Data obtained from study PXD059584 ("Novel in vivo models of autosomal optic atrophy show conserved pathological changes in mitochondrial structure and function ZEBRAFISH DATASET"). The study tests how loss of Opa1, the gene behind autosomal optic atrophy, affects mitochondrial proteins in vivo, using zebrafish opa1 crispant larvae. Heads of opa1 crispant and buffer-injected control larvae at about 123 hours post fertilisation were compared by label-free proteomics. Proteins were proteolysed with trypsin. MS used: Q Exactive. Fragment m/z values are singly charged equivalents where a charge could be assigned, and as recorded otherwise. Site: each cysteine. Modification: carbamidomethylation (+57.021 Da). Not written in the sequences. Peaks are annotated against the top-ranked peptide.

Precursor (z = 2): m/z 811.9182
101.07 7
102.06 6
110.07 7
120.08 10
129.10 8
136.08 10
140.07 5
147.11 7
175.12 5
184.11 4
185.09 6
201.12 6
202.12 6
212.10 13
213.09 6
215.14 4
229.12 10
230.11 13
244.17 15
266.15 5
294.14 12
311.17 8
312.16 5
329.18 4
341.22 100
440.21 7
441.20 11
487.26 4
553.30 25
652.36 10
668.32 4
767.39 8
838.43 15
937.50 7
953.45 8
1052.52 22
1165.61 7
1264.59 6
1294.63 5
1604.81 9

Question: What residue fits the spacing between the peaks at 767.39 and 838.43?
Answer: That is a gap of 71.04, so it matches alanine (A) (residue mass 71.04).

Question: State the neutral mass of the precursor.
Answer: 1621.822 Da, the result of (m/z minus 1.00728) times 2.

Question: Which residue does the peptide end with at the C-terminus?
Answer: K = lysine.

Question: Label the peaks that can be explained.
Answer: 101.07 is a1+, 102.06 is imm. E, 129.10 is y1-H2O+, 147.11 is y1+, 201.12 is int TV, 202.12 is a2+, 212.10 is b2-H2O+, 213.09 is b2-NH3+, 229.12 is int VE, 230.11 is b2+, 244.17 is y2+, 311.17 is b3-H2O+, 312.16 is b3-NH3+, 329.18 is b3+, 341.22 is y3+, 440.21 is b4-H2O+, 441.20 is b4-NH3+, 553.30 is y5+, 652.36 is y6+, 668.32 is b6-H2O+, 767.39 is y7+, 838.43 is y8+, 937.50 is y9+, 953.45 is b9-H2O+, 1052.52 is y10+, 1165.61 is y11+

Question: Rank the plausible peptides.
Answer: QTVELDVADVPDPPK, probability 99%

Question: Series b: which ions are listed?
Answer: b2 and b3.

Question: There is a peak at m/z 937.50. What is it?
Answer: Peak m/z 937.50 -> y9+: the last 9 residues (VADVPDPPK), charge 1+.

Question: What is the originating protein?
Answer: Titin isoform X1 (ttn.2, A0AC58GHF7), residues 29808 to 29822.